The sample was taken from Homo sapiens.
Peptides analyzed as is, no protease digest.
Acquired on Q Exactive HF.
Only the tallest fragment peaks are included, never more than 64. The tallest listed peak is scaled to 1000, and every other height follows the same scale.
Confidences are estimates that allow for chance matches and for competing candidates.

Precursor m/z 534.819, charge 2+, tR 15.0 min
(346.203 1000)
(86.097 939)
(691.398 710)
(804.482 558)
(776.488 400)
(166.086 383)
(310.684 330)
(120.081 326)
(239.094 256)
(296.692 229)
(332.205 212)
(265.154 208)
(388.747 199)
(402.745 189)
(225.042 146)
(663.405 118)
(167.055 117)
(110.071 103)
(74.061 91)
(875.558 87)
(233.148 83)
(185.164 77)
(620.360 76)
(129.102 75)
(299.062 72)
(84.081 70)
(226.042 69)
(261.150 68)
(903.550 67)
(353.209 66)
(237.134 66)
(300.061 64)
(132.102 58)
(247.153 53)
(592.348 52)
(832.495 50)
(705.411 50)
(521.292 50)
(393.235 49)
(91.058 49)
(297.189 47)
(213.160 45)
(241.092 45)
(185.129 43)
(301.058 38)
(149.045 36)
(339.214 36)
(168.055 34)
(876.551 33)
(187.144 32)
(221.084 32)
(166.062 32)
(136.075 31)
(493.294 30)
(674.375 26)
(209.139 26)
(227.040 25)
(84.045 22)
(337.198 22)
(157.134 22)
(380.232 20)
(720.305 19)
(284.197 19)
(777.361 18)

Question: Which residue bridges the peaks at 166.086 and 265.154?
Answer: That is a gap of 99.068, so it matches valine (V) (residue mass 99.068).

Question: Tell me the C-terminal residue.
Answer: Phenylalanine, i.e. F.

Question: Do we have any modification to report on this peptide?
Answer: Modifications to report: none.

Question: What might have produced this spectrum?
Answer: VHRQVAIVF
P(correct): 0.99

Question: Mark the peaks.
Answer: {"166.086": "y1", "265.154": "y2", "832.495": "y7", "237.134": "b2", "393.235": "b3", "521.292": "b4", "261.150": "b4++", "620.360": "b5", "310.684": "b5++", "691.398": "b6", "346.203": "b6++", "804.482": "b7", "402.745": "b7++", "903.550": "b8", "674.375": "b6-NH3", "337.198": "b6-H2O++", "209.139": "a2", "663.405": "a6", "776.488": "a7", "875.558": "a8", "157.134": "int. AI-CO", "185.129": "int. AI", "185.164": "int. IV-CO", "213.160": "int. IV", "284.197": "int. VAI", "84.045": "immonium Q-NH3", "86.097": "immonium L/I", "110.071": "immonium H", "120.081": "immonium F"}